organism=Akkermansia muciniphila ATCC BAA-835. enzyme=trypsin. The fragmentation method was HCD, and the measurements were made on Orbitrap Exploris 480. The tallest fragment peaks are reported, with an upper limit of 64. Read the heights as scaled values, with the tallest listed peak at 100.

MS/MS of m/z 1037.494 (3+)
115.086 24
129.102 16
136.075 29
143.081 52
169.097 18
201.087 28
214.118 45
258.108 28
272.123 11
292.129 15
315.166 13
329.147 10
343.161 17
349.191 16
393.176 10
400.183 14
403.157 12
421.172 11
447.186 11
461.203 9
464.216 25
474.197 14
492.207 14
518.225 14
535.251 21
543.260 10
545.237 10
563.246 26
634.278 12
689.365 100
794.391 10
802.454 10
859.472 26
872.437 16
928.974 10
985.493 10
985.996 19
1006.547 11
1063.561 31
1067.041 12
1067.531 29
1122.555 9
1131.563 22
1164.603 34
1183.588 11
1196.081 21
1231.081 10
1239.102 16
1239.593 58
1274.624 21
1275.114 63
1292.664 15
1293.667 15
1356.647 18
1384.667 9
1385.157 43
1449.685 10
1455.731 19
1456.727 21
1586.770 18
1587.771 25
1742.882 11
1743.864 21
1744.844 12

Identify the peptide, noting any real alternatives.
AAAEGYASEQYNLGVMYQTGFGLPKDMAK (0.99)

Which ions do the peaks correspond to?
| m/z | ion |
|---|---|
| 349.191 | y3 |
| 464.216 | y4 |
| 689.365 | y6 |
| 802.454 | y7 |
| 859.472 | y8 |
| 1006.547 | y9 |
| 1063.561 | y10 |
| 1164.603 | y11 |
| 1292.664 | y12 |
| 1455.731 | y13 |
| 1586.770 | y14 |
| 1742.882 | y16 |
| 985.493 | y18(2+) |
| 1067.041 | y19(2+) |
| 1239.102 | y22(2+) |
| 1274.624 | y23(2+) |
| 1384.667 | y25(2+) |
| 143.081 | b2 |
| 214.118 | b3 |
| 343.161 | b4 |
| 400.183 | b5 |
| 563.246 | b6 |
| 634.278 | b7 |
| 129.102 | y1-H2O |
| 447.186 | y4-NH3 |
| 1122.555 | y20-NH3(2+) |
| 545.237 | b6-H2O |
| 115.086 | a2 |
| 315.166 | a4 |
| 535.251 | a6 |
| 201.087 | internal AE |
| 258.108 | internal EQ |
| 272.123 | internal AAE |
| 292.129 | internal QY |
| 329.147 | internal AAEG |
| 393.176 | internal YQT |
| 421.172 | internal EQY |
| 543.260 | internal PKDMA |
| 136.075 | immonium Y |
| 985.996 | y18(2+) iso1 |
| 1293.667 | y12 iso1 |
| 1456.727 | y13 iso1 |
| 1587.771 | y14 iso1 |

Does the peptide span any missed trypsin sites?
The sequence shows 1: after K25.

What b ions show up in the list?
b2, b3, b4, b5, b6 and b7.